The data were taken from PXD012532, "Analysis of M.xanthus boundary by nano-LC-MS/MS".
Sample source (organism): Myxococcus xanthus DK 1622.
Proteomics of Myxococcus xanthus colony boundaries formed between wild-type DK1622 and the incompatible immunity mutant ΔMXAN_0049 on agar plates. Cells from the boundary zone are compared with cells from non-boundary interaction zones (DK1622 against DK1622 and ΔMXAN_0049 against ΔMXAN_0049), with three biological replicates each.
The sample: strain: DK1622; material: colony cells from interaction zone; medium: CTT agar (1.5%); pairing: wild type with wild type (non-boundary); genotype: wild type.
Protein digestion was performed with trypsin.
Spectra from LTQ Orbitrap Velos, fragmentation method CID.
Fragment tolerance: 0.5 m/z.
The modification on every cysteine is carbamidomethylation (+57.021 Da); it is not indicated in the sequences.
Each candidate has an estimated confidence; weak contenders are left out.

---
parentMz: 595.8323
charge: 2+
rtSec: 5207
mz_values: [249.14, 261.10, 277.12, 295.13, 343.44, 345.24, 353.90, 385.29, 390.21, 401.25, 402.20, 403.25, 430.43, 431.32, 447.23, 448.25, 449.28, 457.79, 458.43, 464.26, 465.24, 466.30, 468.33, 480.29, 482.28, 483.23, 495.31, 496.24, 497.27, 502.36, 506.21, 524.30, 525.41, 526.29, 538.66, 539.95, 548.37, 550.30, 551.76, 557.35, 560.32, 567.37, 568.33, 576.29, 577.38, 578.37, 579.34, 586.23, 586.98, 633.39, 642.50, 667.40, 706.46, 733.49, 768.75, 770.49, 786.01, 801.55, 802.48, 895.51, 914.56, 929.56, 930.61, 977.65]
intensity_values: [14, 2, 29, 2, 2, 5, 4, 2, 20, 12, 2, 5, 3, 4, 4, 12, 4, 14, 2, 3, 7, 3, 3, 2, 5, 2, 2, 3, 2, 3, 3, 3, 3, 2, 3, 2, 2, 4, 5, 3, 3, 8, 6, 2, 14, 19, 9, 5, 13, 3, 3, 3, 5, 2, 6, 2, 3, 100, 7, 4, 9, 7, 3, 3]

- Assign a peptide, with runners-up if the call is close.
  YLIPFVDAPR
Probability: 0.98

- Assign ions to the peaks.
  y5: 557.35
y7: 801.55
y7++: 401.25
y8: 914.56
y8++: 457.79
b2: 277.12
b3: 390.21
b6: 733.49
a2: 249.14
parent-H2O++: 586.98
y7 isotope: 802.48